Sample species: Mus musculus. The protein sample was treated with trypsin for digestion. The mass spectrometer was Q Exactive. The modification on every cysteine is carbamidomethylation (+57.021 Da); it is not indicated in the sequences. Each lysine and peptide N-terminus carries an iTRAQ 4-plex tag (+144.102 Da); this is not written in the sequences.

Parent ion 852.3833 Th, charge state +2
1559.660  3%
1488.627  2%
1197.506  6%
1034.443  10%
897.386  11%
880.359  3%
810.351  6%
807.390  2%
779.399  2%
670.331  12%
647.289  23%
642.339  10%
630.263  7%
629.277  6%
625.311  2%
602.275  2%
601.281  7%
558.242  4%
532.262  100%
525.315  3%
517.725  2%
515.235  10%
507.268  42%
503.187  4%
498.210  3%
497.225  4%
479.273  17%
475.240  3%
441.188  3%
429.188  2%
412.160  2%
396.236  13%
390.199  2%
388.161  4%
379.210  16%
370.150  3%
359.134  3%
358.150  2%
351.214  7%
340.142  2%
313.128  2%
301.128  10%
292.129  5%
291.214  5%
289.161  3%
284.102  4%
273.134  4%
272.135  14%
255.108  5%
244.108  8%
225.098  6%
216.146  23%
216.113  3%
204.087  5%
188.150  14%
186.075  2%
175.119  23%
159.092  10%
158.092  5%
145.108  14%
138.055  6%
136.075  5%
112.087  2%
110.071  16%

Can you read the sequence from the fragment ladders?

The precursor, m/z 852.3833 with charge state 2+, has neutral mass 1702.752 Da.

The y ladder begins at 19.018 (water plus a proton) and is read from the C-terminus:
y1 175.119: +156.101 = R
y2 289.161: +114.042 = N
y3 475.240: +186.079 = W
y4 532.262: +57.022 = G
y5 647.289: +115.027 = tentatively D
y6 810.351: +163.062 = Y
y7 897.386: +87.035 = S
y8 1034.443: +137.057 = H
y9 1197.506: +163.063 = Y
y11 1488.627: +291.121 = a gap that could be Q + Y
From the last y ion up to MH+: 215.13 = A with the terminal +144.10

b series, N-terminal residue first, counted from a proton (1.007):
b1 216.146: +215.139 = A with the terminal +144.10
b2 379.210: +163.064 = Y
b3 507.268: +128.058 = Q
b4 670.331: +163.063 = Y
b5 807.390: +137.059 = H

So far the sequence reads AYQYHSY[gap 115.027]GWNR, with masses in place of the unread parts.

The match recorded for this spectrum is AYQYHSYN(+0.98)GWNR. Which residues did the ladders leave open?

N(+0.98) accounts for the 115.027 gap (calc. 115.027).
The peptide's calculated mass is 1702.761 Da.

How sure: high
Identified fragments:
y4 532.262
b3 507.268
b1 216.146
y5 647.289
y1 175.119
a3 479.273
imm H 110.071
b2 379.210
a1 188.150
y2-NH3 272.135
whole tag 145.108
b4 670.331
y7 897.386
y8 1034.443
internal YH 301.128
a4 642.339
y4-NH3 515.235
imm W 159.092
internal GW 244.108
a2 351.214
y5-NH3 630.263
y6 810.351
y9 1197.506
internal HS 225.098
internal YQ 292.129
y1-NH3 158.092
imm Y 136.075
internal YHS 388.161
internal YH-CO 273.134
internal HSYN(+0.98) 503.187
internal YHS-H2O 370.150
internal GW-CO 216.113
y2 289.161
y3 475.240
y7-NH3 880.359
internal N(+0.98)GW 359.134
imm R-NH3 112.087
a5 779.399
y8(2+) 517.725
internal QYH 429.188
internal GWN 358.150
b5 807.390
y11 1488.627